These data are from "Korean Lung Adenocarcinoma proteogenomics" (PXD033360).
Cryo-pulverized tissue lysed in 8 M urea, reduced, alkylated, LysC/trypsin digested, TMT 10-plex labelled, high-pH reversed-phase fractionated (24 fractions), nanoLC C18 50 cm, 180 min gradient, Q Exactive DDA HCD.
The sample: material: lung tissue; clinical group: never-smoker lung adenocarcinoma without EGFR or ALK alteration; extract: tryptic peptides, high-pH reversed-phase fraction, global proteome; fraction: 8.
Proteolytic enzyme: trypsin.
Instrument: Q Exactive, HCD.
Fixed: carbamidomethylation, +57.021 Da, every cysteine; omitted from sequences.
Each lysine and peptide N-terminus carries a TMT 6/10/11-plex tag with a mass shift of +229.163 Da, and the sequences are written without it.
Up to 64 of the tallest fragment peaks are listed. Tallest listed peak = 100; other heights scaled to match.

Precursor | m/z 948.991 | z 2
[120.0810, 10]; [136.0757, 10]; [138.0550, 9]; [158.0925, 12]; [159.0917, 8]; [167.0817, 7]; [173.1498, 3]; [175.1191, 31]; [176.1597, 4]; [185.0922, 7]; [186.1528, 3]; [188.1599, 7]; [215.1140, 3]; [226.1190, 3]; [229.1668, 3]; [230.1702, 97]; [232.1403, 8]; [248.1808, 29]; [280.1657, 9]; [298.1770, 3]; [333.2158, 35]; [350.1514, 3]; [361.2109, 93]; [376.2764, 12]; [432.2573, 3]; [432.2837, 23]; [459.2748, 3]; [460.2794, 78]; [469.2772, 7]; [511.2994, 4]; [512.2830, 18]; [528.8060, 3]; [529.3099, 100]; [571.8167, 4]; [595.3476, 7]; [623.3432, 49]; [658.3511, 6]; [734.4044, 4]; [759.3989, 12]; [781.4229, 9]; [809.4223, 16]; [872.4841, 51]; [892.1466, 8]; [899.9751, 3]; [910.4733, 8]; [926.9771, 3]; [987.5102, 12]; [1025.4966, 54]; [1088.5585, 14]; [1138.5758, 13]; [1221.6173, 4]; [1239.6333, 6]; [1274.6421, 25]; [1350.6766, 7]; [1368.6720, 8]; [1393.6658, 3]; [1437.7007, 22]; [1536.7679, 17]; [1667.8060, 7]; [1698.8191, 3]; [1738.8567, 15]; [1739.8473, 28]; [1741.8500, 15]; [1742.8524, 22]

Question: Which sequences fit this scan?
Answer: {"MVYWTDITEPSIGR": "very high"}

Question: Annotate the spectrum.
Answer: imm. Y = 136.0757, y1-NH3 = 158.0925, imm. W = 159.0917, int. PS-H2O = 167.0817, y1 = 175.1191, int. PS = 185.0922, y2-NH3 = 215.1140, whole tag = 230.1702, y2 = 232.1403, int. PSI-H2O = 280.1657, int. PSI = 298.1770, a1 = 333.2158, int. YW = 350.1514, b1 = 361.2109, y4 = 432.2573, a2 = 432.2837, b2 = 460.2794, y5-H2O = 511.2994, y5-NH3 = 512.2830, y5 = 529.3099, a3 = 595.3476, b3 = 623.3432, y6 = 658.3511, y7 = 759.3989, a4 = 781.4229, b4 = 809.4223, y8 = 872.4841, b5 = 910.4733, y9 = 987.5102, b6 = 1025.4966, y10 = 1088.5585, b7 = 1138.5758, b8-H2O = 1221.6173, b8 = 1239.6333, y11 = 1274.6421, b9 = 1368.6720, y12 = 1437.7007, y13 = 1536.7679

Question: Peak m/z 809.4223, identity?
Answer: The peak at m/z 809.4223 comes from b4, that is, the first 4 residues (MVYW), charge 1+.

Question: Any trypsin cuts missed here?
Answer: No.

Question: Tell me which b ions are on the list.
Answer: b1, b2, b3, b4, b5, b6, b7, b8 and b9.